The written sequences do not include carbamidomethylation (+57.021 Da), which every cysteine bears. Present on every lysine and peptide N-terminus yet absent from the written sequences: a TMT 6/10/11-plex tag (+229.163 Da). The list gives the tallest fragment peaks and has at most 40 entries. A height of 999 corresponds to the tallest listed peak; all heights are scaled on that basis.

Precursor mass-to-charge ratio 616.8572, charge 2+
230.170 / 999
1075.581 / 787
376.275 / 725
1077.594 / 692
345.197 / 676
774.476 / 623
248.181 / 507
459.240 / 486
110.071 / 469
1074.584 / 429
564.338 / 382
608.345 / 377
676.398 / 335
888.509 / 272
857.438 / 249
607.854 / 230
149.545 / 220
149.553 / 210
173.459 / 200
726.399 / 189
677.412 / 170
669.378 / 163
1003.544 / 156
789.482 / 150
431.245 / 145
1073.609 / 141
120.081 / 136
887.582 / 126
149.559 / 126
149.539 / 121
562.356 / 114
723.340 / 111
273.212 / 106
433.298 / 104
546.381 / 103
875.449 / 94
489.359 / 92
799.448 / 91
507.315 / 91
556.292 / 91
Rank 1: DNPLGMK
Certainty: 99%
Other contenders: none
Molecular formula: C48[13C]8H95N11[15N]2O15S | Monoisotopic mass: 1231.7000 Da | Error: -0.2 ppm | Bond coverage: 6 of 6 | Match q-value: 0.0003 | From protein: Ubiquitin carboxyl-terminal hydrolase 4 (USP4, Q13107) | Taxon: Homo sapiens | Stretches of unproven order: none
Labelled peaks: 376.275: y1 | 507.315: y2 | 564.338: y3 | 774.476: y5 | 888.509: y6 | 345.197: b1 | 459.240: b2 | 556.292: b3 | 669.378: b4 | 726.399: b5 | 857.438: b6 | 431.245: a2 | 607.854: precursor-H2O^2 | 608.345: precursor-NH3^2 | 230.170: intact tag

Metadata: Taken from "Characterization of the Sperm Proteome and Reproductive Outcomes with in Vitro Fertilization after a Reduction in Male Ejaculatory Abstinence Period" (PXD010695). The sample was prepared from Homo sapiens. Sample conditions: material: sperm from semen; clinical group: normal. The protein sample was treated with trypsin for digestion. MS instrument: Orbitrap Fusion | fragmentation: HCD.